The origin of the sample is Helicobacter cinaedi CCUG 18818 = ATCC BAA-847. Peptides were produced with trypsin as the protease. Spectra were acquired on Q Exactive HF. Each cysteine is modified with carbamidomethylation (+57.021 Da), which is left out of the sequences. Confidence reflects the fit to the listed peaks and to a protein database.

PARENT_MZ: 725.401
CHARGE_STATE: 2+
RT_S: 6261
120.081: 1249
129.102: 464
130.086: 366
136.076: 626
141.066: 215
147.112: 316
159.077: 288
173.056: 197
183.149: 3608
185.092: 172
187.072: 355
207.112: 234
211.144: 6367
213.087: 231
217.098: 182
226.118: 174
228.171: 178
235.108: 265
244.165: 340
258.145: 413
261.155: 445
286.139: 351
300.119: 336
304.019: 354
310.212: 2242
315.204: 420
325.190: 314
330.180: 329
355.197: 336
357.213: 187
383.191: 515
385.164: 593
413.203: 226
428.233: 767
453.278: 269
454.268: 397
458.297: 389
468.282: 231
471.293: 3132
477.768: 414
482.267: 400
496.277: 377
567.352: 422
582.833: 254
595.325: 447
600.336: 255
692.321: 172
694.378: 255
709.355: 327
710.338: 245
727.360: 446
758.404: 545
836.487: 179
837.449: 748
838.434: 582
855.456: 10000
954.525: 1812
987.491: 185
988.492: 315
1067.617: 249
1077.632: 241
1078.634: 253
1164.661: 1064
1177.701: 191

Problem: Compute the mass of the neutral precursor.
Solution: In daltons, 1448.787, from (m/z − 1.00728) × 2.

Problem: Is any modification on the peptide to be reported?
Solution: Yes. Present: deamidation on N1.

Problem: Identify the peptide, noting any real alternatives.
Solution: N(deam)GIPIVPGTEPLNK
How sure: 98%

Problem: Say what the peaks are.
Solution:
y1-18	129.102
y1-17	130.086
internal GT-18	141.066
y1	147.112
internal GT	159.077
b2	173.056
internal IP-28	183.149
internal IP	211.144
a3	258.145
y2	261.155
b3	286.139
internal PIV	310.212
internal PLN	325.190
a4	355.197
y3-17	357.213
b4	383.191
y8^2+	428.233
y4-17	454.268
a5	468.282
y4	471.293
y9^2+	477.768
b5	496.277
y11^2+	582.833
y5	600.336
y7	758.404
y8-18	837.449
y8-17	838.434
y8	855.456
y9	954.525
y10	1067.617
y11	1164.661

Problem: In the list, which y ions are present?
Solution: y1, y2, y4, y5, y7, y8, y9, y10 and y11.

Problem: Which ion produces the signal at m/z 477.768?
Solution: Identity of m/z 477.768: y9^2+ - the last 9 residues (VPGTEPLNK), charge 2+.

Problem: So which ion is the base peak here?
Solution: The ion y8 gives the peak at m/z 855.456; it corresponds to the last 8 residues (PGTEPLNK), charge 1+.

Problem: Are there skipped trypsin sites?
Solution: No site was missed.